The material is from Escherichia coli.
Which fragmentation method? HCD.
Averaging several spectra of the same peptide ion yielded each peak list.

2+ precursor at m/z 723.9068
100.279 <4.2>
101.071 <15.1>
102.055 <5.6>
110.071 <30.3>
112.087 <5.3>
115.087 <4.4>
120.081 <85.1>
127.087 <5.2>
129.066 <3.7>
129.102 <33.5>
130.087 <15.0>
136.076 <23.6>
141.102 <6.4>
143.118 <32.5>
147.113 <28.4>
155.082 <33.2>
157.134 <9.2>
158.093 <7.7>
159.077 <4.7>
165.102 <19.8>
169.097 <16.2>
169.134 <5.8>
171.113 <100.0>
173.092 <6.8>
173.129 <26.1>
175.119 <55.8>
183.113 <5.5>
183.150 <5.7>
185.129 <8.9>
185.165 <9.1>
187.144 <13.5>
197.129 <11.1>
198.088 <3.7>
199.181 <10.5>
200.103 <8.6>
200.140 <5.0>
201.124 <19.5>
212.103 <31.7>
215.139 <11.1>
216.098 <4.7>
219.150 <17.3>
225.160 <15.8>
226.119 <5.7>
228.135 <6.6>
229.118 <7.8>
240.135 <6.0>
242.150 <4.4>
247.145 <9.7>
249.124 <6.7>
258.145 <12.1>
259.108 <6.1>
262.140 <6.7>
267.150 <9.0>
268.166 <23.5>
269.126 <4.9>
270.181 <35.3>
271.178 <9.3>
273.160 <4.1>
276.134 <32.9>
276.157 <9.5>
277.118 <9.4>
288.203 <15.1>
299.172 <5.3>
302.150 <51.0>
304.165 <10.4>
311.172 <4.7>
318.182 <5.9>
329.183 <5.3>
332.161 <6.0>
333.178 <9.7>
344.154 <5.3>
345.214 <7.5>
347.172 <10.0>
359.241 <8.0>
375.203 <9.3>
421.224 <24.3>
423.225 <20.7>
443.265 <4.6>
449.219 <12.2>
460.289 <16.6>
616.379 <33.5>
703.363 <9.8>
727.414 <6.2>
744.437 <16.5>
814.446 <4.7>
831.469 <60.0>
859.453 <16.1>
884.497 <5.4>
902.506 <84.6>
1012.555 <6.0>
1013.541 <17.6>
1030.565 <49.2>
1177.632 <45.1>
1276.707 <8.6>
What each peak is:
- 171.113: b2
- 120.081: imm. F
- 902.506: y9
- 175.119: y1
- 1030.565: y10
- 1177.632: y11
- 270.181: b3
- 616.379: y6
- 155.082: TA-H2O internal
- 276.134: FQ internal
- 143.118: a2
- 173.129: VT-CO internal
- 201.124: VT internal
- 1013.541: y10-NH3
- 219.150: VF-CO internal
- 460.289: y4
- 744.437: y7
- 101.071: imm. Q
- 288.203: y2
- 258.145: GVT internal
- 347.172: FQA internal
- 247.145: VF internal
- 375.203: VFQ internal
- 271.178: y2-NH3
- 157.134: AL-CO internal
- 185.129: AL internal
- 200.103: QA internal
- 1276.707: y12
- 359.241: y3
- 158.093: y1-NH3
- 173.092: TA internal
- 727.414: y7-NH3
- 240.135: GVT-H2O internal
- 1012.555: y10-H2O
- 318.182: AVF internal
- 183.113: VT-H2O internal
- 884.497: y9-H2O
- 344.154: ASQG internal
- 329.183: GVTA internal
- 112.087: imm. R-NH3
- 159.077: AS internal
- 216.098: SQ internal
- 814.446: y8-NH3
- 443.265: y4-NH3
- 198.088: SQ-H2O internal
Possible sequences:
* VAVFQASQGVTALR (confidence 99%)
Matched intensity: 58%; Backbone bonds with an ion: 10 of 13; Species: Escherichia coli; Stretches of unproven order: V1-A2, A6-S7, G9-V10